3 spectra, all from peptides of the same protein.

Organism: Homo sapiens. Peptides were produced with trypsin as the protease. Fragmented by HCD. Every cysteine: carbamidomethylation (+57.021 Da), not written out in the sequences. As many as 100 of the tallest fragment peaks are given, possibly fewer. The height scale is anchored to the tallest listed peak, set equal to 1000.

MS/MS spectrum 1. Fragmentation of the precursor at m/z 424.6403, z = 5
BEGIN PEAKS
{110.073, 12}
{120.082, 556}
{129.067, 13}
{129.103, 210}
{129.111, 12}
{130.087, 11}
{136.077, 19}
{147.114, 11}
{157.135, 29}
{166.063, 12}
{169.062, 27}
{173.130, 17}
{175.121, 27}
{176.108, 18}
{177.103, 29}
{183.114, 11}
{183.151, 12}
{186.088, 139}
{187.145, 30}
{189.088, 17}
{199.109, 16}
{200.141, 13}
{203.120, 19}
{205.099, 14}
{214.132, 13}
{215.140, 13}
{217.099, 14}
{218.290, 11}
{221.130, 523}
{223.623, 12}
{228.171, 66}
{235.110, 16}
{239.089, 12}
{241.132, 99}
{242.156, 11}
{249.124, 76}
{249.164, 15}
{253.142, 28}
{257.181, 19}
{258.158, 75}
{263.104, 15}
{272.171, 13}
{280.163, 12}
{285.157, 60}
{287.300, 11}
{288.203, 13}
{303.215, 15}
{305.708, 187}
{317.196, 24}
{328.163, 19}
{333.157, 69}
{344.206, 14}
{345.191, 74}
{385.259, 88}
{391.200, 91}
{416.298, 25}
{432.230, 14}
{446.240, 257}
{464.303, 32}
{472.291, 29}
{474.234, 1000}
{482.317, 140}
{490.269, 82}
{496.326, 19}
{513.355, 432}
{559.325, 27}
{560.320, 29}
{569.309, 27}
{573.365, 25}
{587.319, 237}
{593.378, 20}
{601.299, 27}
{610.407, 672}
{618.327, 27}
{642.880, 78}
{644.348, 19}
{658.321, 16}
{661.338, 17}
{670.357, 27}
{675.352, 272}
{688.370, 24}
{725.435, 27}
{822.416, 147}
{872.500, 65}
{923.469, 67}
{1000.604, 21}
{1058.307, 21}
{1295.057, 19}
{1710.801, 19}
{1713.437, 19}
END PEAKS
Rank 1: TRSEITFGQVKFDPPLRK
Confidence: confident
Assignments:
474.234: b(4)
610.407: y(5)
120.082: imm. F
221.130: internal TF-CO
513.355: y(4)
446.240: a(4)
587.319: b(5)
129.103: y(1)-H2O
305.708: y(5)++
186.088: internal GQ
241.132: b(2)-NH3
391.200: internal KFD
490.269: internal VKFD
642.880: y(11)++
249.124: internal TF
258.158: b(2)
345.191: b(3)
333.157: internal FGQ
228.171: internal VK
872.500: y(7)
285.157: b(5)-H2O++
464.303: internal PPLR
187.145: internal IT-CO
177.103: internal FG-CO
670.357: b(6)-H2O
725.435: y(6)
569.309: b(5)-H2O
559.325: a(5)
416.298: y(3)
317.196: a(3)
688.370: b(6)
1000.604: y(8)
593.378: y(5)-NH3
328.163: b(3)-NH3
496.326: y(4)-NH3
257.181: y(4)++
235.110: internal FD-CO
303.215: y(2)
263.104: internal FD
432.230: internal FGQV
205.099: internal FG
215.140: internal IT
200.141: y(3)-NH3++
130.087: y(1)-NH3
147.114: y(1)

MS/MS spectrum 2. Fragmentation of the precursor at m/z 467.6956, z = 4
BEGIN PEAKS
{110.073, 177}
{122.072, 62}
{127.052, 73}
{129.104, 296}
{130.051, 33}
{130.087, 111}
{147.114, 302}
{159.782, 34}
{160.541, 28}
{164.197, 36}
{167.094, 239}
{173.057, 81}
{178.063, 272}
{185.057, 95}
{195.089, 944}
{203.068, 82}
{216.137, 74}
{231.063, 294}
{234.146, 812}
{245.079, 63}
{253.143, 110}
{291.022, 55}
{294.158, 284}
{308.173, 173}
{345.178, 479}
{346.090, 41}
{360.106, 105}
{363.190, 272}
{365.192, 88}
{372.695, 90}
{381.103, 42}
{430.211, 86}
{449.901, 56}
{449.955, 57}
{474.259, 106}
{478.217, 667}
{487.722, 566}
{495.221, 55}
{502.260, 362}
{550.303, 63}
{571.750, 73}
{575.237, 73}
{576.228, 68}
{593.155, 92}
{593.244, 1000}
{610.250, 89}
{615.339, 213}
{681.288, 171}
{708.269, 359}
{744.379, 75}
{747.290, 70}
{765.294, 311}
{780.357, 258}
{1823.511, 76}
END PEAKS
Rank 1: GHVAHLEDDEGDDDESK
Confidence: confident
Assignments:
593.244: y(5)
195.089: b(2)
234.146: y(2)
478.217: y(4)
487.722: b(9)++
345.178: y(3)-H2O
502.260: b(5)
708.269: y(6)
765.294: y(7)
147.114: y(1)
129.104: y(1)-H2O
231.063: internal DD
294.158: b(3)
363.190: y(3)
167.094: a(2)
615.339: b(6)
110.073: imm. H
308.173: b(6)++
130.087: y(1)-NH3
474.259: a(5)
360.106: internal EDD
372.695: b(7)++
365.192: b(4)
430.211: b(8)++
203.068: internal DD-CO
173.057: internal GD
744.379: b(7)
216.137: y(2)-H2O
575.237: y(5)-H2O
571.750: b(11)-H2O++
747.290: y(7)-H2O
245.079: internal ED
495.221: internal HLED
346.090: internal DDD

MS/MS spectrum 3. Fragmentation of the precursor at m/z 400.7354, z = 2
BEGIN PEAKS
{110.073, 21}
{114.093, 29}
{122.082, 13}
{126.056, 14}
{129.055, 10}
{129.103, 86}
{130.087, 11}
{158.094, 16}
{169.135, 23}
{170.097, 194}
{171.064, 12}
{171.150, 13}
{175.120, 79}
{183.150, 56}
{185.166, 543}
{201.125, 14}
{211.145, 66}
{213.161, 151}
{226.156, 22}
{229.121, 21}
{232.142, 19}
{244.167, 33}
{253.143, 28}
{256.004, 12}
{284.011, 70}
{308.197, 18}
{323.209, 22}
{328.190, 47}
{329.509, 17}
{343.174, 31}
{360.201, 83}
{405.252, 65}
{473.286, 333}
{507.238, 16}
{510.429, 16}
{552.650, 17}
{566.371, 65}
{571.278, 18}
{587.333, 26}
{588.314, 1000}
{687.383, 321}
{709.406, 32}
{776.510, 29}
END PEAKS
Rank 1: IVN(deam)LQGR
Confidence: confident
Assignments:
588.314: y(5)
185.166: a(2)
473.286: y(4)
687.383: y(6)
213.161: b(2)
360.201: y(3)
175.120: y(1)
328.190: b(3)
343.174: y(3)-NH3
229.121: internal N(deam)L
232.142: y(2)
158.094: y(1)-NH3
201.125: internal N(deam)L-CO

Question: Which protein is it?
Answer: Mitogen-activated protein kinase kinase kinase kinase 3 (MAP4K3, Q8IVH8).

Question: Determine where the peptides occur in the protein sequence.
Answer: TRSEITFGQVKFDPPLRK (327-344), GHVAHLEDDEGDDDESK (407-423), IVNLQGR (797-803).

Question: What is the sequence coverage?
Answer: The protein has 894 residues and they cover 42 of them (5%).